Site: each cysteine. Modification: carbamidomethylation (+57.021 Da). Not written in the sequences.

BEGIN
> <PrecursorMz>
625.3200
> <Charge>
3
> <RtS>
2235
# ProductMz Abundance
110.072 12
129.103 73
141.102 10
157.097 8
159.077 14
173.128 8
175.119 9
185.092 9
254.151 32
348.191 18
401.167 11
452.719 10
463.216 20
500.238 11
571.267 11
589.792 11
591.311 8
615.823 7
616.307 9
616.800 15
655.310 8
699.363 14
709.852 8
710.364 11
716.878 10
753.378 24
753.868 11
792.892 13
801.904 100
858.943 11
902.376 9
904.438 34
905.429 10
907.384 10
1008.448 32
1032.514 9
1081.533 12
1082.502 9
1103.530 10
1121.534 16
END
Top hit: ASLPSSEVAKPSEKN(deam)SNK, 90%; alternatively ASLPSSEVAKPSEKNSN(deam)K, 5%
Calculated monoisotopic mass: 1872.9429 Da | Share of listed intensity explained: 58% | Bond coverage: 7 of 17 | Taxon: Homo sapiens | Neutral mass: 1872.938 Da
Peaks accounted for (first sequence): y3 at 348.191 | y4 at 463.216 | y5 at 591.311 | y8 at 904.438 | y8²⁺ at 452.719 | y14²⁺ at 753.378 | y15²⁺ at 801.904 | b2 at 159.077 | y1-H2O at 129.103 | y15-H2O²⁺ at 792.892 | b3-H2O at 254.151 | PS-CO internal at 157.097 | PS internal at 185.092 | PSSE internal at 401.167 | PSSEV internal at 500.238

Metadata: Organism of origin: Homo sapiens. The protease here was trypsin. Fragmentation by HCD.